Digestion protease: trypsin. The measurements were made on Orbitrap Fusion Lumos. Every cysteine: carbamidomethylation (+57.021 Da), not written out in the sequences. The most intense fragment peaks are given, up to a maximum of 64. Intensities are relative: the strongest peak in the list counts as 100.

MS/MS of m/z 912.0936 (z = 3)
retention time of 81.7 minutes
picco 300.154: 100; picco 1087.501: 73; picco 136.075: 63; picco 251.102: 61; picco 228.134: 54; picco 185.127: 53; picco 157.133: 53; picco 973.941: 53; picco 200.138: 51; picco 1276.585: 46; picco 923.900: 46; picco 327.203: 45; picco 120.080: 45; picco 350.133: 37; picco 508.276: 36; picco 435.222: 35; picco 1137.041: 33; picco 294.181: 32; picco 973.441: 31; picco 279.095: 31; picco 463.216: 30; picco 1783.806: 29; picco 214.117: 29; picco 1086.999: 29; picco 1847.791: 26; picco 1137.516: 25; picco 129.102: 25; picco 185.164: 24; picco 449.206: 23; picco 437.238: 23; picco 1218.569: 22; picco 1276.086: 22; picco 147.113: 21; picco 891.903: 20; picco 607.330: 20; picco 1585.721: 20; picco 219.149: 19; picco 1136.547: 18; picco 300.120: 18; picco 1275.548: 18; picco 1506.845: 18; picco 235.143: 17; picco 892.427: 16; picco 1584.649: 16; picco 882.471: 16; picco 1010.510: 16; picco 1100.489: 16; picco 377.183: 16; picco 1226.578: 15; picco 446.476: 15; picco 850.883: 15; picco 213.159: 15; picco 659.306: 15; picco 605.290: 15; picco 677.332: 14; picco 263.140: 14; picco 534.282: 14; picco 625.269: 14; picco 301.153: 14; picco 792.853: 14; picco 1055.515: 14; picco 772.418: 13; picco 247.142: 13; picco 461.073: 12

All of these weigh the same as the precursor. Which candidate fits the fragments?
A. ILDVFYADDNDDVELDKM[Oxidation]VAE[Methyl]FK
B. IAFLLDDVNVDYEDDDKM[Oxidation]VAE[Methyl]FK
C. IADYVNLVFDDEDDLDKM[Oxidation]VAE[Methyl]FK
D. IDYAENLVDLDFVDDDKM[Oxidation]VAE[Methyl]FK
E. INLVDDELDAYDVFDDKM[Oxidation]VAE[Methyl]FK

Choice C (IADYVNLVFDDEDDLDKM[Oxidation]VAE[Methyl]FK).

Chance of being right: 90%
Peak labels:
| m/z | ion |
|---|---|
| 147.113 | y1 |
| 294.181 | y2 |
| 437.238 | y3 |
| 508.276 | y4 |
| 882.471 | y7 |
| 792.853 | y13^2+ |
| 923.900 | y15^2+ |
| 973.441 | y16^2+ |
| 1086.999 | y18^2+ |
| 1136.547 | y19^2+ |
| 185.127 | b2 |
| 300.154 | b3 |
| 463.216 | b4 |
| 129.102 | y1-H2O |
| 891.903 | y15-CH4SO^2+ |
| 659.306 | b6-NH3 |
| 157.133 | a2 |
| 435.222 | a4 |
| 327.203 | int VNL |
| 350.133 | int ADY |
| 377.183 | int YVN |
| 120.080 | immonium F |
| 136.075 | immonium Y |
| 973.941 | y16^2+ M+1 |
| 1087.501 | y18^2+ M+1 |
| 1137.041 | y19^2+ M+1 |